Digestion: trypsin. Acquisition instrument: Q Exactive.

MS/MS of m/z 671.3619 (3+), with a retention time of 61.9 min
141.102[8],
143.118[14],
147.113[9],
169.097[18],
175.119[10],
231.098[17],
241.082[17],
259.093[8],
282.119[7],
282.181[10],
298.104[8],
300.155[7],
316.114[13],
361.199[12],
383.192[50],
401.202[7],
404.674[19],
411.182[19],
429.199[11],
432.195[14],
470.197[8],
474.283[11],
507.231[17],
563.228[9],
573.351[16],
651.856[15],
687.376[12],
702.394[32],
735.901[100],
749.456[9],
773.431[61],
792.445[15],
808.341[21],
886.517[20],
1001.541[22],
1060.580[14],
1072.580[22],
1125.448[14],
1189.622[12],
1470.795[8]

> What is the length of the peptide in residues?
Number of residues: 19.

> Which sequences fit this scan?
EEGIIPALESSHALAYALK
Estimated confidence: near certain

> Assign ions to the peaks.
147.113	y1
749.456	y7
886.517	y8
1060.580	y10
1189.622	y11
651.856	y12^2
687.376	y13^2
1470.795	y14
735.901	y14^2
792.445	y15^2
259.093	b2
316.114	b3
429.199	b4
241.082	b2-18
298.104	b3-18
231.098	a2
401.202	a4
141.102	int(PA-28)
169.097	int(PA)
282.181	int(IPA)
300.155	int(EGI)
Probably mixed in: SGHPGAPM[Oxidation]GMADIAEVLWR/3 at m/z 670.99, with y1 175.119, b3 282.119, y2 361.199, y3 474.283, b6 507.231, y4 573.351, y5 702.394, y6 773.431, b9 808.341, y8 1001.541, y9 1072.580, b12 1125.448